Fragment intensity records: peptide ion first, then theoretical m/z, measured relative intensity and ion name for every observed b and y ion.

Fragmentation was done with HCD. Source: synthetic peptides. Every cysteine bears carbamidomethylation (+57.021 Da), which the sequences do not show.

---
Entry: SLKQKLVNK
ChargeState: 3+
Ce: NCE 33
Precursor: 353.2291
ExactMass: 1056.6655
mass: [147.1128, 201.1234, 261.1557, 293.1896, 329.2183, 349.7316, 360.2242, 365.2345, 399.2658, 429.2820, 456.2873, 457.2769, 473.3082, 485.8240, 585.3719, 601.4032, 729.4617]
intensity: [730, 160, 1000, 30, 80, 60, 640, 20, 30, 300, 60, 230, 390, 30, 80, 210, 210]
label: ["y1", "b2", "y2", "b5++", "b3", "b6++", "y3", "y6++", "b7++", "y7++", "b8++", "b4", "y4", "y8++", "b5", "y5", "y6"]

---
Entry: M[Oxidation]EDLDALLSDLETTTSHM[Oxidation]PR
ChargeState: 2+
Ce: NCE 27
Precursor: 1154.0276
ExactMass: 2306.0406
mass: [272.1717, 277.0853, 392.1122, 419.2071, 505.1963, 620.2232, 643.2980, 691.2603, 744.3458, 804.3444, 844.4196, 845.3934, 917.4285, 946.4411, 958.4751, 1015.9886, 1075.4836, 1119.4874, 1188.5677, 1303.5947, 1390.6267, 1503.7108, 1616.7948, 1687.8319]
intensity: [333, 167, 333, 167, 167, 333, 333, 500, 167, 667, 333, 167, 333, 500, 333, 167, 333, 167, 333, 333, 1000, 833, 167, 167]
label: ["y2", "b2", "b3", "y3", "b4", "b5", "y5", "b6", "y6", "b7", "y15++", "y7", "b8", "y8", "y17++", "y18++", "y9", "b10", "y10", "y11", "y12", "y13", "y14", "y15"]

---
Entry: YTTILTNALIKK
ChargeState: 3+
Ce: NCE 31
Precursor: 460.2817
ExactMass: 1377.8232
mass: [147.1128, 251.1916, 265.1183, 275.2078, 286.7101, 343.7316, 366.1660, 388.2918, 394.2554, 450.7975, 479.2500, 501.3759, 507.3395, 557.8633, 572.4130, 608.3872, 686.4559, 787.5036, 878.4618, 900.5877, 991.5459, 1013.6718]
intensity: [560, 30, 330, 360, 50, 30, 30, 290, 150, 390, 70, 280, 240, 270, 250, 220, 410, 830, 40, 1000, 70, 150]
label: ["y1", "y4++", "b2", "y2", "y5++", "y6++", "b3", "y3", "y7++", "y8++", "b4", "y4", "y9++", "y10++", "y5", "y11++", "y6", "y7", "b8", "y8", "b9", "y9"]

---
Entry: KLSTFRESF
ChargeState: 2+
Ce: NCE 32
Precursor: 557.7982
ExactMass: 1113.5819
mass: [166.0863, 242.1863, 253.1183, 329.2183, 431.7427, 475.2587, 538.2620, 685.3304, 786.3781, 873.4101, 986.4942]
intensity: [30, 70, 10, 10, 10, 20, 20, 60, 120, 1000, 530]
label: ["y1", "b2", "y2", "b3", "b7++", "b8++", "y4", "y5", "y6", "y7", "y8"]

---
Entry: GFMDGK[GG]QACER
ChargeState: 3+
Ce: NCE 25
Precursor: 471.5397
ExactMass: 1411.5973
mass: [175.1190, 205.0972, 268.1183, 304.1616, 336.1376, 451.1646, 453.2165, 464.1922, 481.7273, 535.2293, 539.2407, 604.7610, 663.2879, 750.3239, 962.4473, 1077.4741]
intensity: [60, 220, 10, 60, 30, 20, 120, 260, 280, 430, 400, 1000, 390, 30, 50, 40]
label: ["y1", "b2", "y4++", "y2", "b3", "b4", "y6++", "y3", "y7++", "y4", "y8++", "y9++", "y5", "b6", "y7", "y8"]

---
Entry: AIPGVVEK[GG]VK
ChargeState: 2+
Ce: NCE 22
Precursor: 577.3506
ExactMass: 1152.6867
mass: [185.1284, 485.2900, 716.4301, 969.5728]
intensity: [30, 1000, 20, 80]
label: ["b2", "y8++", "y5", "y8"]

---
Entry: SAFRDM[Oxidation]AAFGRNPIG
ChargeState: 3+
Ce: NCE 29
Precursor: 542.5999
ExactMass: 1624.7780
mass: [159.0764, 286.1761, 362.6578, 398.1763, 433.6949, 577.2729, 613.3416, 613.7904, 660.8275, 670.8118, 719.3383, 724.3083, 734.3617, 760.4100, 769.8802, 795.3454, 831.4471, 866.3825]
intensity: [70, 20, 50, 90, 50, 20, 130, 20, 20, 1000, 10, 40, 150, 250, 20, 90, 40, 70]
label: ["b2", "y3", "b6++", "b7++", "b8++", "b5", "y6", "b11++", "y12++", "b12++", "b13++", "b6", "y13++", "y7", "y14++", "b7", "y8", "b8"]

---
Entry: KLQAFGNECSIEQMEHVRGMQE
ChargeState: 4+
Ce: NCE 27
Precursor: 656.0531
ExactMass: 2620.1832
mass: [148.0604, 242.1863, 276.1190, 370.2449, 428.7083, 441.2820, 444.7323, 493.2296, 496.2307, 524.7477, 525.2415, 558.7499, 578.5850, 588.3504, 620.2820, 622.7792, 624.8057, 645.3719, 687.3005, 719.3505, 727.6434, 743.8425, 759.4148, 787.3585, 856.4094, 867.3738, 888.4574, 931.8951, 985.4520, 1017.4273, 1116.4924, 1135.5200, 1244.5510]
intensity: [120, 50, 30, 160, 20, 150, 190, 20, 20, 20, 20, 30, 80, 200, 120, 120, 100, 110, 510, 60, 30, 410, 220, 1000, 90, 440, 190, 100, 50, 30, 20, 20, 20]
label: ["y1", "b2", "y2", "b3", "y7++", "b4", "b8++", "y8++", "y12+++", "b9++", "y13+++", "y9++", "y14+++", "b5", "y5", "y10++", "b11++", "b6", "y11++", "y6", "y18+++", "y12++", "b7", "y13++", "y7", "y14++", "b8", "y15++", "y8", "y17++", "y9", "b10", "y10"]

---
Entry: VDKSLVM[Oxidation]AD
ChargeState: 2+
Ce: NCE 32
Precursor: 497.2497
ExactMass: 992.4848
mass: [134.0448, 205.0819, 215.1026, 343.1976, 352.1173, 390.2020, 395.2124, 451.1857, 543.3137, 642.3821, 651.3018, 779.3968, 789.4175, 860.4546, 894.4237]
intensity: [830, 1000, 450, 110, 580, 270, 330, 150, 350, 760, 760, 660, 260, 100, 620]
label: ["y1", "y2", "b2", "b3", "y3", "y7++", "b7++", "y4", "b5", "b6", "y6", "y7", "b7", "b8", "y8"]

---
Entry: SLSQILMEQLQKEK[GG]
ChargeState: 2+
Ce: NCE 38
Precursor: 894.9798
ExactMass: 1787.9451
mass: [201.1234, 261.1557, 288.1554, 390.1983, 416.2140, 518.2933, 529.2980, 646.3519, 759.4359, 902.4652, 1016.5371, 1147.5776, 1260.6616, 1373.7457]
intensity: [1000, 410, 170, 140, 280, 990, 260, 260, 280, 70, 290, 430, 350, 100]
label: ["b2", "y1", "b3", "y2", "b4", "y3", "b5", "y4", "y5", "b8", "y7", "y8", "y9", "y10"]